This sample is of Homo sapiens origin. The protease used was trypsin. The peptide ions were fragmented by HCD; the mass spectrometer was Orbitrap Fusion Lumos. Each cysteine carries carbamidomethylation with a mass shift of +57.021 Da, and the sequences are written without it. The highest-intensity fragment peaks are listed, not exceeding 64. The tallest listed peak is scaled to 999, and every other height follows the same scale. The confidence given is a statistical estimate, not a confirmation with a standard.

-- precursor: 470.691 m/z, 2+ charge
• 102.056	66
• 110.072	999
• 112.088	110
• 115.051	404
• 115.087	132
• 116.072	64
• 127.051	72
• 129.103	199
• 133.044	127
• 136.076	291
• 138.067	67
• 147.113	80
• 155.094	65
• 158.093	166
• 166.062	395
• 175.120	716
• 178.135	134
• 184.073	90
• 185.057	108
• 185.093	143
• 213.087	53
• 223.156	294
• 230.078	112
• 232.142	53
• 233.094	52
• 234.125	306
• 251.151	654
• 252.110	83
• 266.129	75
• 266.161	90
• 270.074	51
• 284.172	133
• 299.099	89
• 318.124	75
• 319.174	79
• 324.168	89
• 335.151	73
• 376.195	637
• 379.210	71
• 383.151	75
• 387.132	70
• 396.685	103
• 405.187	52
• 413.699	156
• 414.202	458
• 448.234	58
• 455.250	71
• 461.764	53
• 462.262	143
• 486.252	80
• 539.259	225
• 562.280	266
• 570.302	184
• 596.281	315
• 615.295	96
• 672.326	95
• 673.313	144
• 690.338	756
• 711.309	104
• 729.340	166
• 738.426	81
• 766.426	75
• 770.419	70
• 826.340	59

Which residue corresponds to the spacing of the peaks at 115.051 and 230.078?
The spacing comes out at 115.027. That corresponds to serine (S) with formylation, residue mass 115.027.

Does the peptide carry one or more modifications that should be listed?
Yes, the peptide is modified: formylation on S3.

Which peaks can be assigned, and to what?
| m/z | ion |
|---|---|
| 175.120 | y1 +R |
| 232.142 | y2 +G |
| 319.174 | y3 +S |
| 376.195 | y4 +G |
| 539.259 | y5 +Y |
| 596.281 | y6 +G |
| 711.309 | y7 +D |
| 826.340 | y8 +S[Formyl] |
| 115.051 | b2 +GG |
| 230.078 | b3 +S[Formyl] |
| 158.093 | y1-NH3 |
| 112.088 | imm R-NH3 |
| 136.076 | imm Y |

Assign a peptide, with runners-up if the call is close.
GGS[Formyl]DGYGSGR [85%]; or [Formyl]-GGSDGYGSGR [5%]

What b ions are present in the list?
b2 and b3.